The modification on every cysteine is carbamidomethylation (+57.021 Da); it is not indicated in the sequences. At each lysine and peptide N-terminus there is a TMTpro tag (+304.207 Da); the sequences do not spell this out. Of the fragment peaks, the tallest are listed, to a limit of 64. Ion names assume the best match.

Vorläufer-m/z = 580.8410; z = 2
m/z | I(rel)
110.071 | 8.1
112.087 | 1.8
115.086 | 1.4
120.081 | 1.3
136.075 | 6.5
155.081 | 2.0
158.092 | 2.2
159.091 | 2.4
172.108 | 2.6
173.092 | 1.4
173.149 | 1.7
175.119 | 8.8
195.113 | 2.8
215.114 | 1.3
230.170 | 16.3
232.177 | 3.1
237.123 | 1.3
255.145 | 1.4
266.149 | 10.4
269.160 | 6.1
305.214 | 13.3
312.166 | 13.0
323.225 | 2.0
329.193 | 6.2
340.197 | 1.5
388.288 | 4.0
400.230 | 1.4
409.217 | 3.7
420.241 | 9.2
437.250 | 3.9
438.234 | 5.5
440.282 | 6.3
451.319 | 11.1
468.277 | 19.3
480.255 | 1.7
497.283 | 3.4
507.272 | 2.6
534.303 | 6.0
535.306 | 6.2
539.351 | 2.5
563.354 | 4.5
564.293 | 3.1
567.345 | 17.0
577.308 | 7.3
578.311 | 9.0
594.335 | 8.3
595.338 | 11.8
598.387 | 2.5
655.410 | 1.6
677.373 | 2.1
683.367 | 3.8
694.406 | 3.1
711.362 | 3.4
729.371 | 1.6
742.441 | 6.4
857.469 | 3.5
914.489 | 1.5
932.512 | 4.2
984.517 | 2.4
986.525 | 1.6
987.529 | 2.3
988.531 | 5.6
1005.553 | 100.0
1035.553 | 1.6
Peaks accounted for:
* 175.12 = y1 +R
* 329.19 = y3 +PG
* 400.23 = y4 +A
* 497.28 = y5 +P
* 594.34 = y6 +P
* 468.28 = b1 +Y
* 567.35 = b2 +V
* 158.09 = y1-NH3
* 215.11 = y2-NH3
* 312.17 = y3-NH3
* 480.26 = y5-NH3
* 577.31 = y6-NH3
* 440.28 = a1
* 539.35 = a2
* 266.15 = internal PPA
* 112.09 = imm R-NH3
* 136.08 = imm Y
* 305.21 = tag ion
Top candidate: YVPPAPGR [99%]
Formula: C48[13C]7H86N12[15N]2O13
Calculated mass: 1159.6674 Da
Precursor mass error: +0.0 ppm
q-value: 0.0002
Protein: Filamin-B (Flnb, Q80X90)
Location: 811-818

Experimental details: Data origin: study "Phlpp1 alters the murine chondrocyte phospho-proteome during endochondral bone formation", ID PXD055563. The sample under study is from Mus musculus. The sample: material: chondrocytes; extract: total protein (unenriched); fraction: 05. Proteolysis was carried out with trypsin. For these measurements the instrument was Orbitrap Fusion Lumos.